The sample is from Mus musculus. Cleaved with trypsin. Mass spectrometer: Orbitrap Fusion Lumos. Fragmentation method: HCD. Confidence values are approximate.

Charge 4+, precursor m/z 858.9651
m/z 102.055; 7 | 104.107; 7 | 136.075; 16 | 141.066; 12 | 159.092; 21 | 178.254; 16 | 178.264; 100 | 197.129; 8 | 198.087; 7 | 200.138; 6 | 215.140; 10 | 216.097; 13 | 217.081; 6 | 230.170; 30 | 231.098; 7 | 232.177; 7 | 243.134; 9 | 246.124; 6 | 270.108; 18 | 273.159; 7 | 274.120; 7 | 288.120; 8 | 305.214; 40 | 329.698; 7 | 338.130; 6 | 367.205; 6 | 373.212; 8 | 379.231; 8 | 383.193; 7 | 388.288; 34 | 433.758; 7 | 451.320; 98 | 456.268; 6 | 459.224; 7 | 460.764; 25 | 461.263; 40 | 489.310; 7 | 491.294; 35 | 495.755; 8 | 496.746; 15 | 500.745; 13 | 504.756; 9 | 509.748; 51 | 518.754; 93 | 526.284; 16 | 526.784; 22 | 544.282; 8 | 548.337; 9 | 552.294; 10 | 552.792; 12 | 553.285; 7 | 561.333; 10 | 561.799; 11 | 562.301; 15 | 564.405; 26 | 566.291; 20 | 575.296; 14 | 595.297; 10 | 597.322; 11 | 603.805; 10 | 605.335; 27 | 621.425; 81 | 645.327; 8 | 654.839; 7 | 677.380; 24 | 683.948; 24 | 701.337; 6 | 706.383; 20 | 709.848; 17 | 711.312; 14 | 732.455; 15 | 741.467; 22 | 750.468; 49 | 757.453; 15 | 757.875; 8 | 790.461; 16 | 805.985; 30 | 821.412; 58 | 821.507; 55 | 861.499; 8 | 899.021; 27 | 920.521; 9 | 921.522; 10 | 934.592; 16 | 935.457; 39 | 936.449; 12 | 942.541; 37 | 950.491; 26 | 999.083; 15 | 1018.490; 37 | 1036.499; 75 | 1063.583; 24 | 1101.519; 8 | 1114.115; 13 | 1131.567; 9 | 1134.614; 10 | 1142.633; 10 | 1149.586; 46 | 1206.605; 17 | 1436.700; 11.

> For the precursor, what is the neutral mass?
3431.831 Da, obtained as 4 × (m/z − 1.00728).

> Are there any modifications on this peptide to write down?
Yes, list a TMTpro tag on the N-terminus, deamidation on N15, a TMTpro tag on K16 and a TMTpro tag on K22.

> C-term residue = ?
Lysine, written K.

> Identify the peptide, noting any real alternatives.
[TMTpro]-WNTDNTLGTEISWEN[Deamidated]K[TMTpro]LAEGLK[TMTpro]
Confidence in the match: 0.99
Other possibilities: nothing close

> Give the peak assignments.
451.320,y1
564.405,y2
621.425,y3
750.468,y4
821.507,y5
934.592,y6
683.948,y7 2+
741.467,y8 2+
805.985,y9 2+
899.021,y10 2+
942.541,y11 2+
999.083,y12 2+
1114.115,y14 2+
1142.633,y15 2+
491.294,b1
605.335,b2
706.383,b3
821.412,b4
935.457,b5
1036.499,b6
1149.586,b7
1206.605,b8
1436.700,b10
732.455,y4-H2O
1018.490,b6-H2O
1131.567,b7-H2O
197.129,internal TL-H2O
198.087,internal NT-H2O
215.140,internal TL
216.097,internal NT
217.081,internal TD
231.098,internal TE
243.134,internal EI
246.124,internal SW-CO
270.108,internal GTE-H2O
274.120,internal SW
288.120,internal GTE
548.337,internal N[Deamidated]K[TMTpro]
677.380,internal EN[Deamidated]K[TMTpro]
790.461,internal EN[Deamidated]K[TMTpro]L
102.055,E immonium
159.092,W immonium
305.214,intact tag

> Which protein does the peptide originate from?
Non-selective voltage-gated ion channel VDAC3 (Vdac3, Q60931), residues 75 to 96.

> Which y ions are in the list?
y1, y2, y3, y4, y5, y6, y7, y8, y9, y10, y11, y12, y14 and y15.